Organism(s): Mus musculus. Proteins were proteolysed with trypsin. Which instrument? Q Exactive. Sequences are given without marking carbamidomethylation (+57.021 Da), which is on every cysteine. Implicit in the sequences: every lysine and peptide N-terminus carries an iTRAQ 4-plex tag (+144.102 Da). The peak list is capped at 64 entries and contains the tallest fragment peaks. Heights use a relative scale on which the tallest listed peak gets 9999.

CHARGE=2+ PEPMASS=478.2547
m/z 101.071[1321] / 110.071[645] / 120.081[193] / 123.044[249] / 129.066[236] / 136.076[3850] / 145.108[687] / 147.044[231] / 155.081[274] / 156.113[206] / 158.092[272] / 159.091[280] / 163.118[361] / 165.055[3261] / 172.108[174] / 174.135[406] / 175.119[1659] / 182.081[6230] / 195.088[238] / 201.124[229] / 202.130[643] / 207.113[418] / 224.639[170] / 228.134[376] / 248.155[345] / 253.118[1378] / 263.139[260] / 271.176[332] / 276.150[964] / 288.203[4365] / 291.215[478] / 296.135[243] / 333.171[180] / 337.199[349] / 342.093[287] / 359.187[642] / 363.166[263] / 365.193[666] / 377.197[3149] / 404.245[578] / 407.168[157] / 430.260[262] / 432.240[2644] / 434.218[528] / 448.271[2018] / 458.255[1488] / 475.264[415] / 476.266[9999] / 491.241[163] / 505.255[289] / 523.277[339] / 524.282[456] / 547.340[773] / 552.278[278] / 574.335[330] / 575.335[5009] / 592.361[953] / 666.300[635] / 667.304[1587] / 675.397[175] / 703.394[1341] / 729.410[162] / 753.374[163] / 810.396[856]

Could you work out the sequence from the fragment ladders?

Precursor: m/z 478.2547; charge: 2+; neutral mass: 954.495 Da.

b ions read from the N-terminal end; the starting point is a proton (1.007):
b1 276.150: +275.143 = M with the terminal +144.10
b2 377.197: +101.047 = T
b3 476.266: +99.069 = V
b4 575.335: +99.069 = V
b5 703.394: +128.059 = Q
From the last b ion to the whole peptide (MH+, less water): 234.10 = tentatively A + Y, or F + S, or H + P, order unknown

Result: MTVVQ(234.10 Da), incomplete where a mass is shown.

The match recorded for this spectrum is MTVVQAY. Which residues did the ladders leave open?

234.10 = AY (calculated 234.100)
Total: 954.497 Da calculated, 954.495 Da from the precursor.

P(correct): 98%
Assigned peaks: 101.07 (Q immonium) | 136.08 (Y immonium) | 145.11 (cleaved tag) | 182.08 (y1) | 201.12 (int TV) | 228.13 (int VQ) | 248.16 (a1) | 253.12 (y2) | 276.15 (b1) | 359.19 (b2-H2O) | 363.17 (y3-H2O) | 377.20 (b2) | 448.27 (a3) | 458.26 (b3-H2O) | 476.27 (b3) | 547.34 (a4) | 575.34 (b4) | 675.40 (a5) | 703.39 (b5)